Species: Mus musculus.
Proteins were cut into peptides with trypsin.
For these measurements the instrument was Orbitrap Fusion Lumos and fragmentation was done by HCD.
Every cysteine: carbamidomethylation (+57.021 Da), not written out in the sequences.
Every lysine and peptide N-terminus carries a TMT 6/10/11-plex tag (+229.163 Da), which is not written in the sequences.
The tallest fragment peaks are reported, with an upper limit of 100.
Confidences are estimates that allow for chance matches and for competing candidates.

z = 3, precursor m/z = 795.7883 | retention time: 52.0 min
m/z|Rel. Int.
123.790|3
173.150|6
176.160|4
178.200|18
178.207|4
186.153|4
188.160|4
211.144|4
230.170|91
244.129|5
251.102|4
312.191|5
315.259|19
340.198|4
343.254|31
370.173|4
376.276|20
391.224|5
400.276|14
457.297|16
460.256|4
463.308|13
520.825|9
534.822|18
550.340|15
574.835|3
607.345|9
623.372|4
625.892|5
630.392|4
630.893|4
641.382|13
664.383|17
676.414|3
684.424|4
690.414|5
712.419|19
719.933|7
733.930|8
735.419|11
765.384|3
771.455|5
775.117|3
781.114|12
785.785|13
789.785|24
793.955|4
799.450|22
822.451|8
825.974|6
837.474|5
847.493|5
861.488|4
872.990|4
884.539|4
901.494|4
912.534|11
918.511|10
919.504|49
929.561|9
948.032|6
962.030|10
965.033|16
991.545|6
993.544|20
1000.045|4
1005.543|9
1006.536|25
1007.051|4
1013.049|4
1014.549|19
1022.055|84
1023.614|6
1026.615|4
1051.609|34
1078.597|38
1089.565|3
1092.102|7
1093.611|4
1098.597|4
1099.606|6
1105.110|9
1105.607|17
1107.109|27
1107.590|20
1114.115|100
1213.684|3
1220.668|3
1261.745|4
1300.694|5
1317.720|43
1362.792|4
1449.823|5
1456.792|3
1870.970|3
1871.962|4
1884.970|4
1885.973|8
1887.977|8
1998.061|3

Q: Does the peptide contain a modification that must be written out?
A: No, none.

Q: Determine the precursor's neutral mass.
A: It is 2384.343 Da, since (m/z − 1.00728) × 3 gives that value.

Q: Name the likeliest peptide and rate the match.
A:
#1 LGGPSASLRPLTSPSANSSK - very high

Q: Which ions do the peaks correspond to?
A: 376.276 y_1, 463.308 y_2, 550.340 y_3, 664.383 y_4, 735.419 y_5, 822.451 y_6, 919.504 y_7, 460.256 y_7 2+, 1006.536 y_8, 1107.590 y_9, 1220.668 y_10, 1317.720 y_11, 793.955 y_13 2+, 837.474 y_14 2+, 872.990 y_15 2+, 965.033 y_17 2+, 993.544 y_18 2+, 1022.055 y_19 2+, 343.254 b_1, 400.276 b_2, 457.297 b_3, 641.382 b_5, 712.419 b_6, 799.450 b_7, 912.534 b_8, 534.822 b_9 2+, 690.414 b_12 2+, 733.930 b_13 2+, 825.974 b_15 2+, 861.488 b_16 2+, 918.511 b_17 2+, 962.030 b_18 2+, 1005.543 b_19 2+, 901.494 y_7-H2O, 1089.565 y_9-H2O, 1300.694 y_11-NH3, 1456.792 y_12-NH3, 1013.049 y_19-H2O 2+, 623.372 b_5-H2O, 1051.609 b_9-NH3, 574.835 b_10-NH3 2+, 1261.745 b_11-NH3, 1362.792 b_12-NH3, 1449.823 b_13-NH3, 315.259 a_1, 684.424 a_6, 771.455 a_7, 884.539 a_8, 789.785 parent-H2O 3+, 211.144 internal PL, 312.191 internal PLT, 370.173 internal PSAN, 230.170 tag ion

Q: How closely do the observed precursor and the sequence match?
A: Referenced to the computed m/z of 795.7882, the error is +0.1 ppm.